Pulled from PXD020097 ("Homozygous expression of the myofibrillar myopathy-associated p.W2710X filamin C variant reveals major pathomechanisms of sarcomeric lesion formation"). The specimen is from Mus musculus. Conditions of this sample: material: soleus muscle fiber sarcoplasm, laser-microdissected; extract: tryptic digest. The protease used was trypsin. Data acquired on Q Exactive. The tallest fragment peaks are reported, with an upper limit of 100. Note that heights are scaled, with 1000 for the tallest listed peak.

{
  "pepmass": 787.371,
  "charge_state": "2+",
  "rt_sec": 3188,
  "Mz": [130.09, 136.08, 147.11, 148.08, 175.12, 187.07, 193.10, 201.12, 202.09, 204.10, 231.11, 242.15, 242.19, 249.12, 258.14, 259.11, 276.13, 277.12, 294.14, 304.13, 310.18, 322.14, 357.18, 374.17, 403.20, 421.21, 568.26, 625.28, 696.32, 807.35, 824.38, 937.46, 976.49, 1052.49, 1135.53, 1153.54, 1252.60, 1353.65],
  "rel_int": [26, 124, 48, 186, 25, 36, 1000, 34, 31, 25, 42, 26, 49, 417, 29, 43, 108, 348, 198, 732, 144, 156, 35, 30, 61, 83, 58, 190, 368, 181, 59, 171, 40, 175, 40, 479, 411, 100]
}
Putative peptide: [Carbamidomethyl]-YTVTDLQAGEEYK
ID confidence: leaning
Measured neutral mass: 1572.727 Da
Ions assigned:
* 193.10 = a1
* 304.13 = b2-H2O
* 1153.54 = y10
* 1252.60 = y11
* 696.32 = y6
* 294.14 = a2
* 625.28 = y5
* 807.35 = y7-NH3
* 1052.49 = y9
* 937.46 = y8
* 322.14 = b2
* 310.18 = y2
* 136.08 = immonium Y
* 1353.65 = y12
* 421.21 = b3
* 403.20 = b3-H2O
* 824.38 = y7
* 568.26 = y4
* 147.11 = y1
* 1135.53 = b10
* 187.07 = internal GE
* 357.18 = internal DLQ
* 201.12 = internal TV
* 242.15 = internal LQ
* 130.09 = y1-NH3